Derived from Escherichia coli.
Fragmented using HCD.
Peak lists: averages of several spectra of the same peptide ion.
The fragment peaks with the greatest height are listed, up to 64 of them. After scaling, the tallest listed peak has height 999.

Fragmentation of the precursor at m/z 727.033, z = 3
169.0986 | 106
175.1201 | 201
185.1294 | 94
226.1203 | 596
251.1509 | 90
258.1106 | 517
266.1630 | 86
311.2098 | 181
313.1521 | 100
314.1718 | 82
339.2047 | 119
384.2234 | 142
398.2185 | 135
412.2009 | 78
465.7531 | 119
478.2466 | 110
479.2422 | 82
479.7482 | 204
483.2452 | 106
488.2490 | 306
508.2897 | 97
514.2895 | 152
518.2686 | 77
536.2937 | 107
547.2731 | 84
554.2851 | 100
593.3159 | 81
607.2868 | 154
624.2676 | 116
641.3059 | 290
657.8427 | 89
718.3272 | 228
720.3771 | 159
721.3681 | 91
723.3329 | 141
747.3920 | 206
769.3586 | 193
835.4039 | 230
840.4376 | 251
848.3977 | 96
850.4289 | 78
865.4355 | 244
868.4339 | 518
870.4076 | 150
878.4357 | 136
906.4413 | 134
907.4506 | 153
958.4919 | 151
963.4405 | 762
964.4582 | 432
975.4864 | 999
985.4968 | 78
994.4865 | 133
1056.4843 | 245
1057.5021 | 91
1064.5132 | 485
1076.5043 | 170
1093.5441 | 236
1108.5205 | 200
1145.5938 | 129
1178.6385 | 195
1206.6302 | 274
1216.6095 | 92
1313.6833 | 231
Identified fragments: 175.12 = y1 | 508.29 = y4 | 865.44 = y7 | 994.49 = y8 | 1108.52 = y9 | 251.15 = b2 | 398.22 = b6(2+) | 958.49 = b7 | 479.75 = b7(2+) | 536.29 = b8(2+) | 593.32 = b9(2+) | 657.84 = b10(2+) | 848.40 = y7-NH3 | 721.37 = p-NH3(3+)
Interpretation: LHRQPYYLNEGNWSVFR
Confidence: 0.99
PTMs: none; Chemical formula: C101H143N29O26; Residues the ladder does not order: L1-H2, R3-Y6, G11-W13, S14-F16